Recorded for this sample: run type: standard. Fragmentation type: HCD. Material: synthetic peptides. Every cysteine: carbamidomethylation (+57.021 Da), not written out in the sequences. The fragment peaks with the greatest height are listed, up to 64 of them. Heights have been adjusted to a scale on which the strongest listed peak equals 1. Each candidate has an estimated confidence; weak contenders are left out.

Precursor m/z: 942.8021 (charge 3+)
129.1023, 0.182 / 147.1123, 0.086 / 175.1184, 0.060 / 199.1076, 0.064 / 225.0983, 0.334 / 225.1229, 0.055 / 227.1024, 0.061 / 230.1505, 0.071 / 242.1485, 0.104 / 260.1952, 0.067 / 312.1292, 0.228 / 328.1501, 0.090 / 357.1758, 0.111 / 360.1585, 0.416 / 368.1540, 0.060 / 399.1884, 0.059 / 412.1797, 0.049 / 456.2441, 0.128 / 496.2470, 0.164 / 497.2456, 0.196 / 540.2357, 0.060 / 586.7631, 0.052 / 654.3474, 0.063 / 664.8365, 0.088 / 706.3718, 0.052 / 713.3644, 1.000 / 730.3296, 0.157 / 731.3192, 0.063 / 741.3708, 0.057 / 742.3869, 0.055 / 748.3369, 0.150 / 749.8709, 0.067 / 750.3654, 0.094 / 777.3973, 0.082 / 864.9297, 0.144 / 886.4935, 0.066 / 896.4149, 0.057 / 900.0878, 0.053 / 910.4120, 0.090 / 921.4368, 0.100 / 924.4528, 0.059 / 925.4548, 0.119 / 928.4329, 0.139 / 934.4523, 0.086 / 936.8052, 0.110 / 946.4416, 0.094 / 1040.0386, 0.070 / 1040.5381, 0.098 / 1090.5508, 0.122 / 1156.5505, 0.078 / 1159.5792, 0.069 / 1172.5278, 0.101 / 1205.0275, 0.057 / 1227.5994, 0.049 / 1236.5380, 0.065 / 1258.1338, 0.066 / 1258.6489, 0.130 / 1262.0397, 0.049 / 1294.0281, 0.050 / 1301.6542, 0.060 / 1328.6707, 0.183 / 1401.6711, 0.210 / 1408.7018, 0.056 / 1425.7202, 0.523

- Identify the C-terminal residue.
  K (lysine).

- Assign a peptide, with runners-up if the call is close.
  SHSPTHTPTPETKPPTEDELQQQIK, confident

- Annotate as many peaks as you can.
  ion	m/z
y(12)^2	713.3644
y(12)	1425.7202
b(2)	225.0983
b(3)	312.1292
b(13)	1401.6711
y(11)	1328.6707
y(1)-H2O	129.1023
b(7)-H2O	730.3296
b(7)	748.3369
b(9)-H2O	928.4329
internal PETK	456.2441
y(19)^2	1090.5508
precursor-H2O^3	936.8052
internal LQ	242.1485
b(11)	1172.5278
y(18)^2 13C	1040.5381
b(9)	946.4416
internal TPE	328.1501
y(11)^2	664.8365
y(1)	147.1123
y(13)^2	777.3973
internal TK	230.1505
y(18)^2	1040.0386
b(14)^2	749.8709
y(2)	260.1952
y(7)	886.4935
y(22)^2	1258.1338
internal PT	199.1076
internal PTPETK	654.3474
internal PE	227.1024
y(23)^2	1301.6542
y(12)-NH3	1408.7018
b(11)^2	586.7631

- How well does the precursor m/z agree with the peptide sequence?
  The theoretical m/z is 942.8017, which gives an error of +0.5 ppm.